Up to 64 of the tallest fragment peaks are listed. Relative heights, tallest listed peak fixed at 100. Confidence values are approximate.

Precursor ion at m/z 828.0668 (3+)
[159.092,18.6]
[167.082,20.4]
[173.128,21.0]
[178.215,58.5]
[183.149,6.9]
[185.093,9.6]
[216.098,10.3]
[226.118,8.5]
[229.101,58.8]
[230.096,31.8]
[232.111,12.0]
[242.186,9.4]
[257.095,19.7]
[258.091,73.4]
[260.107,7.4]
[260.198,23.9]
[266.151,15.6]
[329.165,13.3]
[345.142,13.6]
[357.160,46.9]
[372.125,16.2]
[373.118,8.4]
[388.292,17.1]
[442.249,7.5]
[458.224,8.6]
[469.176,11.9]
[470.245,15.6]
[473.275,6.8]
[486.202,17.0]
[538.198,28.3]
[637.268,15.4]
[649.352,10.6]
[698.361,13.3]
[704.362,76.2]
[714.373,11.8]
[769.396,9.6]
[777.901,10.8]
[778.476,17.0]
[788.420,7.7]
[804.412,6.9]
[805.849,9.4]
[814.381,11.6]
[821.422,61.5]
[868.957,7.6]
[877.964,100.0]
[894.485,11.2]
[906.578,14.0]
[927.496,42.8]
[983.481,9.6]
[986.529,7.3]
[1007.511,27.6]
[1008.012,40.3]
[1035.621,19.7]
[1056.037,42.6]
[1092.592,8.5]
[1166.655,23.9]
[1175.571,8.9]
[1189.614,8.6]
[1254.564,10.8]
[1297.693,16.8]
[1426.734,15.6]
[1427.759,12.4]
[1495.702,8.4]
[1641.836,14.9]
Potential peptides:
1) C(pyrocam)LDPC(cam)VISQEMMEKYNIKLK (75%)
Precursor neutral mass: 2481.179 Da
Identified fragments:
[159.092,18.6] <?>
[167.082,20.4] <?>
[173.128,21.0] <?>
[178.215,58.5] <?>
[183.149,6.9] <?>
[185.093,9.6] <?>
[216.098,10.3] <int. SQ>
[226.118,8.5] <?>
[229.101,58.8] <a2>
[230.096,31.8] <int. PC(cam)-CO>
[232.111,12.0] <int. C(cam)V-CO>
[242.186,9.4] <y2-H2O>
[257.095,19.7] <b2>
[258.091,73.4] <int. PC(cam)>
[260.107,7.4] <int. C(cam)V>
[260.198,23.9] <y2>
[266.151,15.6] <?>
[329.165,13.3] <?>
[345.142,13.6] <int. SQE>
[357.160,46.9] <int. PC(cam)V>
[372.125,16.2] <b3>
[373.118,8.4] <int. DPC(cam)>
[388.292,17.1] <y3>
[442.249,7.5] <?>
[458.224,8.6] <int. ISQE>
[469.176,11.9] <b4>
[470.245,15.6] <int. PC(cam)VI>
[473.275,6.8] <?>
[486.202,17.0] <int. LDPC(cam)>
[538.198,28.3] <?>
[637.268,15.4] <?>
[649.352,10.6] <y10²⁺>
[698.361,13.3] <?>
[704.362,76.2] <y17³⁺>
[714.373,11.8] <?>
[769.396,9.6] <y12-NH3²⁺>
[777.901,10.8] <y12²⁺>
[778.476,17.0] <y6>
[788.420,7.7] <?>
[804.412,6.9] <?>
[805.849,9.4] <?>
[814.381,11.6] <?>
[821.422,61.5] <y13²⁺>
[868.957,7.6] <y14-H2O²⁺>
[877.964,100.0] <y14²⁺>
[894.485,11.2] <?>
[906.578,14.0] <y7>
[927.496,42.8] <y15²⁺>
[983.481,9.6] <?>
[986.529,7.3] <?>
[1007.511,27.6] <y16²⁺>
[1008.012,40.3] <y16²⁺ 13C>
[1035.621,19.7] <y8>
[1056.037,42.6] <y17²⁺>
[1092.592,8.5] <?>
[1166.655,23.9] <y9>
[1175.571,8.9] <?>
[1189.614,8.6] <?>
[1254.564,10.8] <?>
[1297.693,16.8] <y10>
[1426.734,15.6] <y11>
[1427.759,12.4] <?>
[1495.702,8.4] <?>
[1641.836,14.9] <y13>

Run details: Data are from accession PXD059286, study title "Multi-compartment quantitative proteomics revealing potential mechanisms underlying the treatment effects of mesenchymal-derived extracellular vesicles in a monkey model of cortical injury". Sample organism: Macaca mulatta. Sample details: material: depleted plasma; health: cortical injury of primary motor cortex; time: 14 days after injury (before second infusion). Proteolysis: trypsin. Note that the data were acquired on Orbitrap Fusion Lumos with HCD fragmentation.